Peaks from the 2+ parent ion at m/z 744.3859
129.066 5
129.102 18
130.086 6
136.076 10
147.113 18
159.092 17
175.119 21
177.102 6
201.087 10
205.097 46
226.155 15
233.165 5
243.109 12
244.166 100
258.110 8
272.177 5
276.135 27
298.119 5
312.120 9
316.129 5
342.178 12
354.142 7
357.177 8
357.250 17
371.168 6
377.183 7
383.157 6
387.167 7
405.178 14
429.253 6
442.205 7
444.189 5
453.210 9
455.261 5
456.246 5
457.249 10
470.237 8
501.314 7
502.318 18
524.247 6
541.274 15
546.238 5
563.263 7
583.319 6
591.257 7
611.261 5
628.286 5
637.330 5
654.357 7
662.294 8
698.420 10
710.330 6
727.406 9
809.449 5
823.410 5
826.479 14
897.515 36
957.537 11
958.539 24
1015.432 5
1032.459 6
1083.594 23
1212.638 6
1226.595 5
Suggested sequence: FGAEWAQNQVIPK, 0.99
Molecular formula: C69H102N18O19
Calculated monoisotopic mass: 1486.7569 Da
Explained intensity: 69%
Backbone bonds with an ion: 10 of 12
Precursor neutral mass: 1486.757 Da
Residues whose order the peaks leave open: F1-G2, N8-Q9
Marked peaks:
129.066 5 internal-GA
129.102 18 y1-H2O
130.086 6 y1-NH3
136.076 10 ?
147.113 18 y1
159.092 17 imm. W
175.119 21 ?
177.102 6 a2
201.087 10 internal-AE
205.097 46 b2
226.155 15 y2-H2O
233.165 5 ?
243.109 12 internal-QN
244.166 100 y2
258.110 8 internal-GAE
272.177 5 ?
276.135 27 b3
298.119 5 internal-EW-H2O
312.120 9 ?
316.129 5 internal-EW
342.178 12 internal-NQV
354.142 7 ?
357.177 8 ?
357.250 17 y3
371.168 6 internal-QNQ
377.183 7 a4
383.157 6 ?
387.167 7 b4-H2O
405.178 14 b4
429.253 6 ?
442.205 7 internal-AQNQ
444.189 5 internal-GAEW
453.210 9 ?
455.261 5 internal-NQVI
456.246 5 ?
457.249 10 ?
470.237 8 internal-QNQV
501.314 7 ?
502.318 18 ?
524.247 6 ?
541.274 15 ?
546.238 5 ?
563.263 7 a5
583.319 6 ?
591.257 7 b5
611.261 5 ?
628.286 5 ?
637.330 5 ?
654.357 7 ?
662.294 8 b6
698.420 10 y6
710.330 6 ?
727.406 9 ?
809.449 5 y7-NH3
823.410 5 ?
826.479 14 y7
897.515 36 y8
957.537 11 ?
958.539 24 ?
1015.432 5 b9-NH3
1032.459 6 b9
1083.594 23 y9
1212.638 6 y10
1226.595 5 b11-H2O

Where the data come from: Cleavage enzyme: trypsin. These spectra were measured on Orbitrap Fusion Lumos.